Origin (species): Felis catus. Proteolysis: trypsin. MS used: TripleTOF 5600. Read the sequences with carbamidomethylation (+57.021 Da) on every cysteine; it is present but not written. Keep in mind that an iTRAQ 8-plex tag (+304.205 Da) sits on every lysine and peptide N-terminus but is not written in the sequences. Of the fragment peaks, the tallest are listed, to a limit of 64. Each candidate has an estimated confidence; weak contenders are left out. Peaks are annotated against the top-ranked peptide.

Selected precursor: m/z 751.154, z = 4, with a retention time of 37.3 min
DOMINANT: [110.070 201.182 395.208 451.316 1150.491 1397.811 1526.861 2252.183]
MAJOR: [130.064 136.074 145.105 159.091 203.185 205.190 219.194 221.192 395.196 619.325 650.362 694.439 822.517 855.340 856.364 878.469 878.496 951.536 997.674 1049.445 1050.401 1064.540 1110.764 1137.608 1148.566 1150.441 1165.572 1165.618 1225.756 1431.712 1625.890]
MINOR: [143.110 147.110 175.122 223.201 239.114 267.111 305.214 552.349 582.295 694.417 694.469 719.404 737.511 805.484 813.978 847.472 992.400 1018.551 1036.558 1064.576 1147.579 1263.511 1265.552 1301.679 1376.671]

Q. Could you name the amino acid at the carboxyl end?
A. R (arginine).

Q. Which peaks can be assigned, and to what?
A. y1 (175.122), y3 (395.208), y7 (855.340), y8 (992.400), y10 (1150.491), b1 (737.511), b3 (997.674), b4 (1110.764), b5 (1225.756), b7 (1397.811), b8 (1526.861), imm H (110.070), imm Y (136.074), intact tag (305.214)

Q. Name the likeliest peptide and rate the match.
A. KFLLDGDEVIITGHCQGDGYR (confidence 90%)

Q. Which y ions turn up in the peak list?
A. y1, y3, y7, y8 and y10.